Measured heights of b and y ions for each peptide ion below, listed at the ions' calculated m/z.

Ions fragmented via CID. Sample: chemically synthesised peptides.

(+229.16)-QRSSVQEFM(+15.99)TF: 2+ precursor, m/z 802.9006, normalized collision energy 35
358.23	6	b1
514.33	6	b2
522.79	38	b7++
596.32	38	b8++
669.84	100	b9++
688.39	38	b4
720.36	75	b10++
787.46	25	b5
915.52	12	b6
1044.56	19	b7
1191.63	12	b8
1247.57	12	y10

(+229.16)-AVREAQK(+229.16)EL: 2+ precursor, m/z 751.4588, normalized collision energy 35
301.21	4	b1
378.73	1	b5++
400.28	6	b2
473.77	2	y6++
551.82	8	y7++
556.38	9	b3
601.36	7	y8++
618.40	11	y3
621.39	35	b7++
685.42	100	b4
817.50	20	y5
884.52	8	b6
946.54	12	y6
1102.64	3	y7
1201.71	2	y8

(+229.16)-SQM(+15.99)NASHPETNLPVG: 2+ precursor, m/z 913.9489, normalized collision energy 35
272.16	1	y3
385.24	1	y4
501.24	1	b7++
600.34	1	y6
614.28	6	b9++
664.81	3	b10++
691.82	2	y13++
721.83	35	b11++
755.85	3	y14++
777.38	5	b5
778.37	100	b12++
826.43	20	y8
864.41	6	b6
876.43	20	b14++
963.49	2	y9
1001.47	33	b7
1227.56	3	b9
1442.65	1	b11
1555.74	4	b12

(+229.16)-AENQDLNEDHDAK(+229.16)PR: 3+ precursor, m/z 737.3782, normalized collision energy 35
272.17	5	y2
301.21	2	b1
350.74	45	y4++
408.25	4	y5++
430.25	5	b2
476.78	100	y6++
534.29	10	y7++
544.29	6	b3
598.81	2	y8++
629.43	5	y3
655.84	3	y9++
672.35	5	b4
698.32	9	b10++
700.47	18	y4
712.38	35	y10++
755.83	5	b11++
769.89	4	y11++
787.38	36	b5
791.35	4	b12++
815.49	7	y5
890.94	6	y13++
900.46	7	b6
952.55	4	y6
955.46	3	y14++
969.98	6	b13++
1014.51	3	b7
1018.51	11	b14++
1143.55	8	b8
1258.57	26	b9
1310.67	1	y9
1510.66	7	b11